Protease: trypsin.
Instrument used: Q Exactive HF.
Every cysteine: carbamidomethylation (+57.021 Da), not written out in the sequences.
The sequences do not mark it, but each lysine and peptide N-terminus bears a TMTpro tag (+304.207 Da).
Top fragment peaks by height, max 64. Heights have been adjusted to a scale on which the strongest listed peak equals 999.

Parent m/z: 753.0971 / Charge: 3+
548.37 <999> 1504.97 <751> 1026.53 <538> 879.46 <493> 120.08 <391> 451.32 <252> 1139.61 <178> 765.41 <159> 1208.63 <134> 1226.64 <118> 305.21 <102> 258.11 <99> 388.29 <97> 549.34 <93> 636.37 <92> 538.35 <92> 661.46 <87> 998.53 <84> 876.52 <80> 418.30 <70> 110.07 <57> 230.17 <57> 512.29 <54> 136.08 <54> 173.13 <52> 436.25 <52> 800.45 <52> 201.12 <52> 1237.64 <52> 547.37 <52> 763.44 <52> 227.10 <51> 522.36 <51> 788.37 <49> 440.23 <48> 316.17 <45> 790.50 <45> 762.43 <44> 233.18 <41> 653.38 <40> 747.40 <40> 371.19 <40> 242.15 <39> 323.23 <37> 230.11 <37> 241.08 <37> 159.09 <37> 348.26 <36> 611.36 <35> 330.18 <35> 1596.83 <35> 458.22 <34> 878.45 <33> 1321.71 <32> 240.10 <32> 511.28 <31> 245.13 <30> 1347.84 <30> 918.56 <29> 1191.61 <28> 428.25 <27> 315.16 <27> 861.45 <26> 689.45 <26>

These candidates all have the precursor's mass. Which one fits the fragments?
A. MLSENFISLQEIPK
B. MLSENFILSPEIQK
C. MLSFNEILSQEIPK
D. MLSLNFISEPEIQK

Best fit: A
Matched b and y ions per candidate: 14 for A, 9 for B, 11 for C and 5 for D.

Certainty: 99%
Explained peaks: Imm-F 120.08 | internal LS-CO 173.13 | internal LS 201.12 | internal QE-CO 230.11 | internal QE-H2O 240.10 | internal LQ 242.15 | internal QE 258.11 | tag ion 305.21 | internal LQE 371.19 | b1 436.25 | y1 451.32 | internal SLQE 458.22 | y2 548.37 | b2 549.34 | b3 636.37 | y3 661.46 | b4-H2O 747.40 | b4 765.41 | y4 790.50 | b5-H2O 861.45 | b5 879.46 | y5 918.56 | a6 998.53 | b6 1026.53 | b7 1139.61 | b8-H2O 1208.63 | b8 1226.64 | b9-H2O 1321.71 | b11 1596.83